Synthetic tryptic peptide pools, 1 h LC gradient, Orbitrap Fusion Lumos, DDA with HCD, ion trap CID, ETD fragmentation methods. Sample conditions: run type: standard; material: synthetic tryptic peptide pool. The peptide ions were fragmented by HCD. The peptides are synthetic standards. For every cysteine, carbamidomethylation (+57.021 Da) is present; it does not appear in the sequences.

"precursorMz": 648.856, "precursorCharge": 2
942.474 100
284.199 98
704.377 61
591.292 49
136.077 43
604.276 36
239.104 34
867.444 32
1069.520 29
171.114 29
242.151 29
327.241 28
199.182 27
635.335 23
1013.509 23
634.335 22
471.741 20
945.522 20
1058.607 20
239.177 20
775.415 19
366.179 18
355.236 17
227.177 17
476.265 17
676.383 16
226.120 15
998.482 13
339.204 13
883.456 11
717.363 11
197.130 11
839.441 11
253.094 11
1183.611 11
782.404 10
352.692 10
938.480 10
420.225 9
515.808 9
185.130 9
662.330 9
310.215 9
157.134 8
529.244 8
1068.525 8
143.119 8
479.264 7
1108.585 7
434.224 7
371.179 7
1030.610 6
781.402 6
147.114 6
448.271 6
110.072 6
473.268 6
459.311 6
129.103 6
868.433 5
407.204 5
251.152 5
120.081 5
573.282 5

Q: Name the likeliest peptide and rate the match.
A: LGLAPQIHDLYG
Match confidence: 0.99

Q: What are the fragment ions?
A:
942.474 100 y(8)
284.199 98 b(3)
704.377 61 PQIHDL internal
591.292 49 PQIHD internal
136.077 43 imm Y
604.276 36 y(5)
239.104 34 y(2)
867.444 32 ?
1069.520 29 ?
171.114 29 b(2)
242.151 29 QI internal
327.241 28 a(4)
199.182 27 ?
635.335 23 ?
1013.509 23 y(9)
634.335 22 ?
471.741 20 y(8)^2
945.522 20 b(9)
1058.607 20 b(10)
239.177 20 ?
775.415 19 ?
366.179 18 IHD internal
355.236 17 b(4)
227.177 17 ?
476.265 17 PQIH internal
676.383 16 ?
226.120 15 PQ internal
998.482 13 ?
339.204 13 PQI internal
883.456 11 ?
717.363 11 y(6)
197.130 11 ?
839.441 11 ?
253.094 11 HD internal
1183.611 11 y(11)
782.404 10 ?
352.692 10 ?
938.480 10 ?
420.225 9 ?
515.808 9 ?
185.130 9 LA internal
662.330 9 ?
310.215 9 ?
157.134 8 LA-CO internal
529.244 8 HDLY internal
1068.525 8 ?
143.119 8 a(2)
479.264 7 IHDL internal
1108.585 7 y(10)-H2O
434.224 7 ?
371.179 7 ?
1030.610 6 a(10)
781.402 6 ?
147.114 6 ?
448.271 6 ?
110.072 6 imm H
473.268 6 b(9)^2
459.311 6 ?
129.103 6 ?
868.433 5 ?
407.204 5 ?
251.152 5 IH internal
120.081 5 ?
573.282 5 ?

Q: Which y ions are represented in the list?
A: y2, y5, y6, y8, y9 and y11.

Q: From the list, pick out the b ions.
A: b2, b3, b4, b9 and b10.

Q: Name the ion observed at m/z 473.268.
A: The signal at m/z 473.268 is annotated b(9)^2: the first 9 residues (LGLAPQIHD), charge 2+.